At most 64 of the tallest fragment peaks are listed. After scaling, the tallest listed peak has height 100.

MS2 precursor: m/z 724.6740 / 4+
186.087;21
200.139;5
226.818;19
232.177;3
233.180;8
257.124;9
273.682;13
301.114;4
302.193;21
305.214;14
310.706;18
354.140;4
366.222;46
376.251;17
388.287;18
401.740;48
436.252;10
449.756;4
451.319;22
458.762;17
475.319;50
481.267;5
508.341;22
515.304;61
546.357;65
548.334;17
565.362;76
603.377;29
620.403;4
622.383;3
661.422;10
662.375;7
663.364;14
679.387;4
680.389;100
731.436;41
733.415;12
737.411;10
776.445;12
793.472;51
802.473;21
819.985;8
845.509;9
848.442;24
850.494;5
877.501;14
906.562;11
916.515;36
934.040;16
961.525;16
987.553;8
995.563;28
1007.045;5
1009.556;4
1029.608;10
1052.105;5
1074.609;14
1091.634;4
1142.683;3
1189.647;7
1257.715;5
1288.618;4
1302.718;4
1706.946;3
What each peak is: 451.319 [y_1 +K[+304.2071]], 508.341 [y_2 +G], 565.362 [y_3 +G], 680.389 [y_4 +D], 793.472 [y_5 +I], 906.562 [y_6 +I], 1091.634 [y_8 +GQ], 819.985 [y_10++ +K[+304.2071]D], 877.501 [y_11++ +D], 934.040 [y_12++ +L], 376.251 [b_1 +[+304.2071]-A], 475.319 [b_2 +V], 546.357 [b_3 +A], 603.377 [b_4 +G], 731.436 [b_5 +Q], 802.473 [b_6 +A], 916.515 [b_7 +N], 1029.608 [b_8 +L], 1142.683 [b_9 +L], 1257.715 [b_10 +D], 845.509 [b_11++ +K[+304.2071]], 995.563 [b_14++ +DGQ], 1052.105 [b_15++ +I], 548.334 [y_3-NH3], 662.375 [y_4-H2O], 663.364 [y_4-NH3], 776.445 [y_5-NH3], 1074.609 [y_8-NH3], 1189.647 [y_9-NH3], 186.087 [internal-GQ], 257.124 [internal-AGQ], 301.114 [internal-DGQ], 661.422 [internal-LDK[+304.2071]], 733.415 [internal-K[+304.2071]DGQ], 305.214 [cleaved tag]
Proposed peptide: [+304.2071]-AVAGQANLLDK[+304.2071]DGQIIDGGK[+304.2071]
Estimated probability: 99%
Matched intensity: 66%
Bond coverage: 18 of 19
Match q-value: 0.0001
Order not shown by the fragments: G13-Q14

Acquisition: The proteins were cleaved with trypsin. Run on Orbitrap Fusion Lumos.